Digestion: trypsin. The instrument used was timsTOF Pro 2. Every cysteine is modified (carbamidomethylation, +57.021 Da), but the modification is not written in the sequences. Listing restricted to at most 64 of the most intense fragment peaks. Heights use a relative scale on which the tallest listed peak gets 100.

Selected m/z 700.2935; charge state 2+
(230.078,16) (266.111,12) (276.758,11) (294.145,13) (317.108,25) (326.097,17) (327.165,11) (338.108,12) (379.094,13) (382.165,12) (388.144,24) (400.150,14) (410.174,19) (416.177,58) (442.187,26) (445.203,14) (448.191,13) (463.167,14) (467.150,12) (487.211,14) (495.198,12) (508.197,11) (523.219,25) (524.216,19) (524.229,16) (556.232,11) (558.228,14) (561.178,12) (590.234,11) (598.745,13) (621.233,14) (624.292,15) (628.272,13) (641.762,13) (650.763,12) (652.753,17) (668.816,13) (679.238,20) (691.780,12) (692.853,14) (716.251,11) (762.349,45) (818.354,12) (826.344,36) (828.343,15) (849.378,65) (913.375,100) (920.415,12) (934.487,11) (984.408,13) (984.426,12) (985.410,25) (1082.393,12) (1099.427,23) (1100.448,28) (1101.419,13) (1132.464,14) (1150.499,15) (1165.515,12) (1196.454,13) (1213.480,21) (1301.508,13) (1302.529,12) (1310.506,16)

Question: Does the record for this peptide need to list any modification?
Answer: Reportable modification: yes; oxidation on M8 and oxidation on M12.

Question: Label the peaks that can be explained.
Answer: 294.145 [y2 +M[Oxidation]K], 523.219 [y4 +ND], 826.344 [y7 +GM[Oxidation]V], 913.375 [y8 +S], 984.408 [y9 +A], 1099.427 [y10 +D], 1213.480 [y11 +N], 650.763 [y12++ +S], 416.177 [b4], 487.211 [b5 +A], 762.349 [y7-CH4SO], 849.378 [y8-CH4SO], 448.191 [y8-H2O++], 920.415 [y9-CH4SO], 1082.393 [y10-NH3], 1196.454 [y11-NH3], 641.762 [y12-H2O++], 556.232 [b6-H2O], 691.780 [parent-NH3++], 317.108 [internal-SND], 388.144 [internal-SNDA]

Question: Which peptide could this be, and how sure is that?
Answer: VSNDASGM[Oxidation]VNDM[Oxidation]K (confidence 0.99)